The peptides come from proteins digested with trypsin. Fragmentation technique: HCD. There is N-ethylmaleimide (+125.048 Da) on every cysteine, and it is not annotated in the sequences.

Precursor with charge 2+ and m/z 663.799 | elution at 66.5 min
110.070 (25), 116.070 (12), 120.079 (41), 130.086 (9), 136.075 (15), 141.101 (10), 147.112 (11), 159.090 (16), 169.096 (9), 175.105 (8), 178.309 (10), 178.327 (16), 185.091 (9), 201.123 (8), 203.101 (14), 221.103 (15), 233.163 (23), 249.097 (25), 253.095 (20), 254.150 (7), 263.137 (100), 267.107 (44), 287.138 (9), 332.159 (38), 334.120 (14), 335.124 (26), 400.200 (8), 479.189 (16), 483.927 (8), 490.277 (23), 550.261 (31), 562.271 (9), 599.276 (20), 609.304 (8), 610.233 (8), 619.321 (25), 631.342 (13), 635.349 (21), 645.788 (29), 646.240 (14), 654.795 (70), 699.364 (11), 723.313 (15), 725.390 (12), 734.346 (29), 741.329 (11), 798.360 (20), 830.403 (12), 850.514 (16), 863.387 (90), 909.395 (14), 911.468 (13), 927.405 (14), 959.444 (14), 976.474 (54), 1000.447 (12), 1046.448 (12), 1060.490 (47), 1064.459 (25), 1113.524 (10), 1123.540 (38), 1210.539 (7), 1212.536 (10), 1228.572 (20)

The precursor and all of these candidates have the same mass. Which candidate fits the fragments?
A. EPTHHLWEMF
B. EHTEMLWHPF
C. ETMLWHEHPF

Best fit: B
Tally of matched b and y ions: 1 for A, 11 for B and 6 for C.

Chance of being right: 99%
Identified fragments: y2 (263.137); y3 (400.200); y5 (699.364); y6 (830.403); y7 (959.444); y8 (1060.490); y9++ (599.276); b2 (267.107); b6 (741.329); b7 (927.405); b8 (1064.459); b2-H2O (249.097); b4-H2O (479.189); b5-H2O (610.233); b6-H2O (723.313); b7-H2O (909.395); b8-H2O (1046.448); p-H2O++ (654.795); imm(H) (110.070); imm(F) (120.079); imm(W) (159.090)